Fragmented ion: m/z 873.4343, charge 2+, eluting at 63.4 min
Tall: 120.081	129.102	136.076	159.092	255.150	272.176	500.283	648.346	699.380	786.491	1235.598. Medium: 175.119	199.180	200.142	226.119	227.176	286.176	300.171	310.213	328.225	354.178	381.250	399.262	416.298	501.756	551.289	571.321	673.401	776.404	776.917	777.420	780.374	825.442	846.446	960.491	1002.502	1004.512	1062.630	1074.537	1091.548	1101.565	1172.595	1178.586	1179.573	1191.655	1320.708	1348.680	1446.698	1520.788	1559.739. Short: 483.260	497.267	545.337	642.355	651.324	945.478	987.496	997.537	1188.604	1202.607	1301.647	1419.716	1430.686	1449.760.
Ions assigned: 500.283 y4, 571.321 y5 +A, 642.355 y6 +A, 699.380 y7 +G, 846.446 y8 +F, 960.491 y9 +N, 1074.537 y10 +N, 1446.698 y14, 300.171 b2 +WI, 129.102 y1-18, 483.260 y4-17, 272.176 a2, 354.178 internal PQQ, 120.081 Imm-F, 159.092 Imm-W
Proposed peptides:
1. WIGSDLNNFGAAPQQK (prob. 99%)
Mods: none
Calculated monoisotopic mass: 1744.8533 Da
Share of listed intensity explained: 36%
Cleavages seen: 8 of 15
Measured neutral mass: 1744.854 Da
Stretches of unproven order: W1-I2, G3-L6, P13-K16

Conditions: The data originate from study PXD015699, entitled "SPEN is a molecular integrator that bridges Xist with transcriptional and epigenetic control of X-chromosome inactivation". Sampled organism(s): Mus musculus. The sample: material: nuclear extract; extract: GFP-trap immunoprecipitate. Enzymatic digestion was performed using trypsin. Instrument: Q Exactive HF-X (fragmentation by HCD).